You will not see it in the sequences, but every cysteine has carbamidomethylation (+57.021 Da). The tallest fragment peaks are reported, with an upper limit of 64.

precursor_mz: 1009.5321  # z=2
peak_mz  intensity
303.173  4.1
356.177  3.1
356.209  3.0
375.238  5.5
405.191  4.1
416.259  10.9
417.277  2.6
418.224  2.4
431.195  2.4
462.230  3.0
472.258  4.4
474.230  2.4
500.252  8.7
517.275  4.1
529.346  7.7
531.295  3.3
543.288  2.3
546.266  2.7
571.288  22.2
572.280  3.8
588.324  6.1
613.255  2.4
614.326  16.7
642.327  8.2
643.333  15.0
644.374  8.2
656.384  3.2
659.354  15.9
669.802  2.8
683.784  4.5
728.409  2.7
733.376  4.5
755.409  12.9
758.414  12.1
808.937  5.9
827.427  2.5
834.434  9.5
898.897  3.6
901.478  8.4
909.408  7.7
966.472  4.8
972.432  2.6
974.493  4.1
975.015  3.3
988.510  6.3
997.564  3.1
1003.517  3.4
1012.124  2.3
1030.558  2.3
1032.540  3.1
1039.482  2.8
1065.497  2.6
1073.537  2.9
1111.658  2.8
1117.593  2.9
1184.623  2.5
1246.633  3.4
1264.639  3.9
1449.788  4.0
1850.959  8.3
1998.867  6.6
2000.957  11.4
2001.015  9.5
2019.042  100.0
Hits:
1) IAAFQQIESPVTGTLNSNK - 90%
Modified residues: none
Calculated monoisotopic mass: 2017.0480 Da
Precursor error: +0.8 ppm
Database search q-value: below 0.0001
Protein: Nucleoporin nup184 (nup184, Q9P7M8)
Position in protein: 35-53
Protein's organism: Schizosaccharomyces pombe
Ions assigned: [(462.230, "y4+"), (531.295, "b5+"), (642.327, "b6-NH3+"), (659.354, "b6+"), (733.376, "y7+"), (755.409, "b7-NH3+"), (834.434, "y8+"), (901.478, "b8+"), (988.510, "b9+"), (1030.558, "y10+"), (1117.593, "y11+"), (1184.623, "b11+"), (1246.633, "y12+")]

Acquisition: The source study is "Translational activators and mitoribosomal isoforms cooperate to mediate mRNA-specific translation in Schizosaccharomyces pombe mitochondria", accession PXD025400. Organism(s): Schizosaccharomyces pombe 927. Experimental condition: material: mitochondria; extract: anti-cMyc immunoprecipitate. Proteins were digested with trypsin. Acquired on timsTOF Pro.